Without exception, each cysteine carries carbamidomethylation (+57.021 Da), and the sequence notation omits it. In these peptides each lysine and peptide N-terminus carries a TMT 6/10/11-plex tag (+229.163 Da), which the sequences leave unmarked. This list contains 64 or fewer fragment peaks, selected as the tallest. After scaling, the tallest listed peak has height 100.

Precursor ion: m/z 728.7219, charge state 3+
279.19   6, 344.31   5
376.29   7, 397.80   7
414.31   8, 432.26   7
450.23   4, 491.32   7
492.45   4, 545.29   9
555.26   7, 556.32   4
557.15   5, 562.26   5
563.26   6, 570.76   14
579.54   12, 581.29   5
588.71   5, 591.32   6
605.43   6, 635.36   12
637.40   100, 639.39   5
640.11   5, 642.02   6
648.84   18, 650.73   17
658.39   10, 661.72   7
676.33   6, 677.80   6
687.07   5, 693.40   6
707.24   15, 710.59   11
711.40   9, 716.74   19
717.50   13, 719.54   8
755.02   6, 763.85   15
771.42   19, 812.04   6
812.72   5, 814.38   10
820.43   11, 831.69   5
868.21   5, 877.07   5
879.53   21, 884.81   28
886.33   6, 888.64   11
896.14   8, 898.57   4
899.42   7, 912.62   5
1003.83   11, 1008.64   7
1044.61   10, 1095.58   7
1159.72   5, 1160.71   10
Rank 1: WIFPDN[+0.9840]HCIILLAEGR (98%)
Molecular formula: C98[13C]4H155N24[15N]O26S
Theoretical neutral mass: 2183.1400 Da
Share of listed intensity explained: 33%
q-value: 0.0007
Neutral mass: 2183.144 Da
Order not shown by the fragments: W1-F3, P4-D5, E14-R16
Peak assignments:
279.19   6 = n/a, 344.31   5 = n/a
376.29   7 = n/a, 397.80   7 = n/a
414.31   8 = y(4)-H2O, 432.26   7 = y(4)
450.23   4 = n/a, 491.32   7 = n/a
492.45   4 = n/a, 545.29   9 = y(5)
555.26   7 = n/a, 556.32   4 = n/a
557.15   5 = n/a, 562.26   5 = n/a
563.26   6 = n/a, 570.76   14 = b(7) 2+
579.54   12 = n/a, 581.29   5 = n/a
588.71   5 = n/a, 591.32   6 = y(10) 2+
605.43   6 = n/a, 635.36   12 = n/a
637.40   100 = n/a, 639.39   5 = n/a
640.11   5 = n/a, 642.02   6 = n/a
648.84   18 = y(11) 2+, 650.73   17 = b(8) 2+
658.39   10 = y(6), 661.72   7 = n/a
676.33   6 = b(3), 677.80   6 = n/a
687.07   5 = n/a, 693.40   6 = n/a
707.24   15 = b(9) 2+, 710.59   11 = n/a
711.40   9 = n/a, 716.74   19 = n/a
717.50   13 = n/a, 719.54   8 = n/a
755.02   6 = n/a, 763.85   15 = b(10) 2+
771.42   19 = y(7), 812.04   6 = n/a
812.72   5 = n/a, 814.38   10 = n/a
820.43   11 = b(11) 2+, 831.69   5 = n/a
868.21   5 = n/a, 877.07   5 = b(12) 2+
879.53   21 = n/a, 884.81   28 = y(15) 2+ or y(8)
886.33   6 = n/a, 888.64   11 = b(5)
896.14   8 = n/a, 898.57   4 = n/a
899.42   7 = n/a, 912.62   5 = b(13) 2+
1003.83   11 = n/a, 1008.64   7 = n/a
1044.61   10 = y(9), 1095.58   7 = n/a
1159.72   5 = n/a, 1160.71   10 = n/a

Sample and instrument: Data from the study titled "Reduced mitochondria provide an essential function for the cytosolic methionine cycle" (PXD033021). The sample is from Paratrimastix pyriformis. The sample: material: cells; tmt channels: differential centrifugation subcellular fractions (LOPIT). Enzyme: trypsin. Instrument and fragmentation method: Orbitrap Fusion, CID. Fragment masses are of low resolution, good to about 0.5 m/z.